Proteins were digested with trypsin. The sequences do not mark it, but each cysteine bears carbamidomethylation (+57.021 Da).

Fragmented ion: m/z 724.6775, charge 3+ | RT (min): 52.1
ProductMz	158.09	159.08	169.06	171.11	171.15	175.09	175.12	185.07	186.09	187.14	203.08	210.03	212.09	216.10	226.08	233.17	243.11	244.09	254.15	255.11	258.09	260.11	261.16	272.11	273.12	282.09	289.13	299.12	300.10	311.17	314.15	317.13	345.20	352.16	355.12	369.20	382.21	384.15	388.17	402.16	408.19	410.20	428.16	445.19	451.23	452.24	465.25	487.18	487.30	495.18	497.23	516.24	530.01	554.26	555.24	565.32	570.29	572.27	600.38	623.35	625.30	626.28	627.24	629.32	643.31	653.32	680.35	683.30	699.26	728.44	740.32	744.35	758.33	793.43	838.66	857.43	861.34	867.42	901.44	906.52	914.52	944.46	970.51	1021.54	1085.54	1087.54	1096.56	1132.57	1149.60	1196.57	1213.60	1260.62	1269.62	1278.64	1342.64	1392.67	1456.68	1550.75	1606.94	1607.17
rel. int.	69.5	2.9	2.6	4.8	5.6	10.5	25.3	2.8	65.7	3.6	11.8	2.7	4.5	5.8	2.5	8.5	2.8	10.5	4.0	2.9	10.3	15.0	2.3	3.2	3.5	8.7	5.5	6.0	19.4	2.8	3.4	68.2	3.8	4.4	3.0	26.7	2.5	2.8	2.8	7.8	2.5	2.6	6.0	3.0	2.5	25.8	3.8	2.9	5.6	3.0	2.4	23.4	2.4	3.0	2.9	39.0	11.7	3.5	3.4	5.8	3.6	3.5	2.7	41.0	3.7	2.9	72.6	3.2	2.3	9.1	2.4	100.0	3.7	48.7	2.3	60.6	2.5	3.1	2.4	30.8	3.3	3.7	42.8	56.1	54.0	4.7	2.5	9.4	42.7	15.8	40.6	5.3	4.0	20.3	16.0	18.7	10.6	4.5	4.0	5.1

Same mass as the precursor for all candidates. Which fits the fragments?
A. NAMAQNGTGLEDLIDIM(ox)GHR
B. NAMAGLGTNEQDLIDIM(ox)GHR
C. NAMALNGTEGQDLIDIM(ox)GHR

B
Matches among the b and y ions: 11 for A, 15 for B and 12 for C.

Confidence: 99%
Peak labels:
mz,ion
158.09,a2
159.08,int GT
169.06,b2-NH3
171.11,int GL
175.09,int AM-CO
175.12,y1
186.09,b2
203.08,int AM
216.10,int TN
226.08,int NE-H2O
244.09,int NE
255.11,int GTN-H2O
260.11,int MAG
273.12,int GTN
289.13,a3
299.12,b3-H2O
300.10,b3-NH3
317.13,b3
369.20,y3
388.17,b4
402.16,int GTNE
428.16,b5-NH3
445.19,b5
452.24,y4-CH4SO
487.18,int NEQD
516.24,y4
565.32,y5-CH4SO
629.32,y5
680.35,y6-CH4SO
744.35,y6
793.43,y7-CH4SO
857.43,y7
906.52,y8-CH4SO
970.51,y8
1021.54,y9-CH4SO
1085.54,y9
1149.60,y10-CH4SO
1196.57,y10-NH3
1213.60,y10
1278.64,y11-CH4SO
1342.64,y11
1456.68,y12
1550.75,y14-CH4SO